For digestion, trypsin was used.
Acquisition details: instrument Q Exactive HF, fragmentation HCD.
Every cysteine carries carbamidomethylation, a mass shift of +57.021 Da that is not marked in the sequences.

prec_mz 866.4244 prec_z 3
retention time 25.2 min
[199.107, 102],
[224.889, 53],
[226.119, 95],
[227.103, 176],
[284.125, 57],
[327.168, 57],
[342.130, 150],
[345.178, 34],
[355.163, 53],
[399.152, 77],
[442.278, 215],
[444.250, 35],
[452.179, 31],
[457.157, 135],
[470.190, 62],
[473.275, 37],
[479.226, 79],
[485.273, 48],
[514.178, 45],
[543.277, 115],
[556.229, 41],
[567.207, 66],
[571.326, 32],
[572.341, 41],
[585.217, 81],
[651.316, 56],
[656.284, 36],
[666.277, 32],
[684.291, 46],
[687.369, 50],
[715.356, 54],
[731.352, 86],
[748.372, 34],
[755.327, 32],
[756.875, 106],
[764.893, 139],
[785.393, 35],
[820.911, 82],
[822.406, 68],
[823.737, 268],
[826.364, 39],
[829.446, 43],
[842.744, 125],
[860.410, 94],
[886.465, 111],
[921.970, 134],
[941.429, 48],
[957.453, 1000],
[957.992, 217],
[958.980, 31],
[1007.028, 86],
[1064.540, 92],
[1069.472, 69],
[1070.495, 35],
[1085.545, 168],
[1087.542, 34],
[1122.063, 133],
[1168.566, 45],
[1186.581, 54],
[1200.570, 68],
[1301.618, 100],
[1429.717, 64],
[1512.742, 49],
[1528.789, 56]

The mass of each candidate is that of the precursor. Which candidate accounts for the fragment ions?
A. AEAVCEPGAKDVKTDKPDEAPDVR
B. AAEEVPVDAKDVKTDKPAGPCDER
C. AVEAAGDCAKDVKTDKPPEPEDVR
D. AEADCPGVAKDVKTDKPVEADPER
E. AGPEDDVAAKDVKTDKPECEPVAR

E: AGPEDDVAAKDVKTDKPECEPVAR. In terms of matched b and y ions, the counts are 0 for A, 0 for B, 0 for C, 0 for D and 33 for E.

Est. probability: 0.99
Ion assignments:
y4 442.278
y5 571.326
y6 731.352
y8 957.453
y8(2+) 479.226
y9 1085.545
y9(2+) 543.277
y10 1200.570
y11 1301.618
y11(2+) 651.316
y12 1429.717
y12(2+) 715.356
y13 1528.789
y13(2+) 764.893
y14(2+) 822.406
y15(2+) 886.465
y16(2+) 921.970
y18(2+) 1007.028
y19(2+) 1064.540
y20(2+) 1122.063
y21(2+) 1186.581
y22(3+) 823.737
y23(3+) 842.744
b3 226.119
b4 355.163
b5 470.190
b6 585.217
b7 684.291
b8 755.327
b9 826.364
b11 1069.472
b12 1168.566
b15 1512.742
b15(2+) 756.875
b16(2+) 820.911
b5-H2O 452.179
b6-H2O 567.207
b7-H2O 666.277
a4 327.168
p-H2O(3+) 860.410
internal PE-CO 199.107
internal PE 227.103
internal GPE 284.125
internal PED 342.130
internal KTD 345.178
internal GPED 399.152
internal DVKT 444.250
internal PEDD 457.157
internal KTDK 473.275
internal PEDDV 556.229